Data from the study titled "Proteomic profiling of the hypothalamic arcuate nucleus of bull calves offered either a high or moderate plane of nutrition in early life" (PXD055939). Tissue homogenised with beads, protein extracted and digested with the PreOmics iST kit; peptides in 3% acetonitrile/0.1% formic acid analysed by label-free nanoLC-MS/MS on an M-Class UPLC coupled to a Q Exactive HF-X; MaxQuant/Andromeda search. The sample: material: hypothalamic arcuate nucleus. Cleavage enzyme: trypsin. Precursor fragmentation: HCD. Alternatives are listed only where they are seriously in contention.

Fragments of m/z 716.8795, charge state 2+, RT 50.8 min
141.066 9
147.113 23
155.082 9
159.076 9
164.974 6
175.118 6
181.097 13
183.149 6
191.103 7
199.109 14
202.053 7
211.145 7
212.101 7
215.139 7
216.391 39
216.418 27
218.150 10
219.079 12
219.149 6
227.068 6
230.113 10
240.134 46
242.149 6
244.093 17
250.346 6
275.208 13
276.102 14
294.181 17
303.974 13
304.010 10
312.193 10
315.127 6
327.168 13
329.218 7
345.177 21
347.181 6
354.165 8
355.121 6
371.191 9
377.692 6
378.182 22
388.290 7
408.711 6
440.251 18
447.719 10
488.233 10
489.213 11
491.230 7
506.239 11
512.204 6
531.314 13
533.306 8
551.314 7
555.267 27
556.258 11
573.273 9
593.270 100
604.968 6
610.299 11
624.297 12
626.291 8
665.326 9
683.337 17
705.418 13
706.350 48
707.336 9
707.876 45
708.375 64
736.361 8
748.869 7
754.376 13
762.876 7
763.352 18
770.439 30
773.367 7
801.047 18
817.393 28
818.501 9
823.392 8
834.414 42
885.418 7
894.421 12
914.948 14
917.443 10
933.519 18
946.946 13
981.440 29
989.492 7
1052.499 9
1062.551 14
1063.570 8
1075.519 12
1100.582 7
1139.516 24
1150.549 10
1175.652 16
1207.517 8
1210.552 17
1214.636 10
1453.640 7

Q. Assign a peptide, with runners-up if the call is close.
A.
#1 QELEDLTTDIKK (prob. 99%)

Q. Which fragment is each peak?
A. 147.113: y1 | 230.113: a2 | 275.208: y2 | 354.165: b3-NH3 | 371.191: b3 | 388.290: y3 | 705.418: y6 | 707.876: p-H2O²⁺ | 708.375: p-NH3²⁺ | 818.501: y7 | 933.519: y8 | 1062.551: y9 | 1175.652: y10
Further peaks fit a co-eluting peptide: ASVPTIQDQASAM(ox)QLSQC(cam)AK, charge 3, m/z 717.34; its peaks: 159.076: b2 | 218.150: y2 | 378.182: y3 | 506.239: y4 | 593.270: y5 | 706.350: y6 | 834.414: y7 | 1139.516: y10 | 1210.552: y11 | 1453.640: y13